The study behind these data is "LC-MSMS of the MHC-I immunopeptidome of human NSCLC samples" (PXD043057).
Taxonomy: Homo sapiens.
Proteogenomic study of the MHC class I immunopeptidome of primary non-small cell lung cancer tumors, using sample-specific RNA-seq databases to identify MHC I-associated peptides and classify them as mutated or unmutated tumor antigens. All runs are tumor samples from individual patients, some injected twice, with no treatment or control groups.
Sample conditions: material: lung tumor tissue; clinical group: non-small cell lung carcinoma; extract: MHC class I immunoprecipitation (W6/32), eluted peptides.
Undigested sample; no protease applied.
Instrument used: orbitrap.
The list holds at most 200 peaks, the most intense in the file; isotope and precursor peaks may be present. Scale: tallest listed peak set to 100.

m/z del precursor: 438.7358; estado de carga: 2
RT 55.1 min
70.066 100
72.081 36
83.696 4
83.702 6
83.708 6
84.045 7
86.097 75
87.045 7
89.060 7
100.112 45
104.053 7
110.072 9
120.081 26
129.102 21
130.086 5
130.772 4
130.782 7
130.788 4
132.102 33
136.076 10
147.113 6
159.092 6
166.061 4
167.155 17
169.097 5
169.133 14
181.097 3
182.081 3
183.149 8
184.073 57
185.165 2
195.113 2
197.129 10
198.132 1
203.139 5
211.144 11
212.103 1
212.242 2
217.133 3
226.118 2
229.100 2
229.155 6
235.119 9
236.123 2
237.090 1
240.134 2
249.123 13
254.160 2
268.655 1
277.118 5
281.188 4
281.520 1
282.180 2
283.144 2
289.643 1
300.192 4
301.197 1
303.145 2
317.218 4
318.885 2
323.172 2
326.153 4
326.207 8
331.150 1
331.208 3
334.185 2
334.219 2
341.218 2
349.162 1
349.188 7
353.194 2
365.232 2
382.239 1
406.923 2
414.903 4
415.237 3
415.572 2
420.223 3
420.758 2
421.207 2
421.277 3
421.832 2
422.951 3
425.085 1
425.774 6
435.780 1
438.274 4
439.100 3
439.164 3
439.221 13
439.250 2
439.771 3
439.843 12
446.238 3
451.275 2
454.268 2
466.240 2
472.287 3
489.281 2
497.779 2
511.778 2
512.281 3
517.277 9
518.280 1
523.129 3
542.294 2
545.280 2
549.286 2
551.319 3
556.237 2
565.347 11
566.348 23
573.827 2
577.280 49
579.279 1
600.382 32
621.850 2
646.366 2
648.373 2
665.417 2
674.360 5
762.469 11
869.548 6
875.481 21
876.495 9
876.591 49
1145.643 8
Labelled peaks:
mz,ion
70.07,imm P
86.10,imm L/I
104.05,imm M
132.10,y1
203.14,y2
226.12,int GPA
229.10,b2
282.18,y3-H2O
300.19,y3
301.20,y3 M+1
323.17,int PGPA
326.15,b3
349.19,int PPPG
420.22,int PPGPA
446.24,int PPPPG
454.27,y5
517.28,int PPPGPA
518.28,int PPPGPA M+1
549.29,a6
551.32,y6
577.28,b6
648.37,y7
Top hit: MPPPPGPAL, probability 0.99
PTMs: none | Bond coverage: 6 of 8 | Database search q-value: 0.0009 | Protein match: YLP motif-containing protein 1 (YLPM1, P49750) | Precursor neutral mass: 875.457 Da | Stretches of unproven order: M1-P2, P5-G6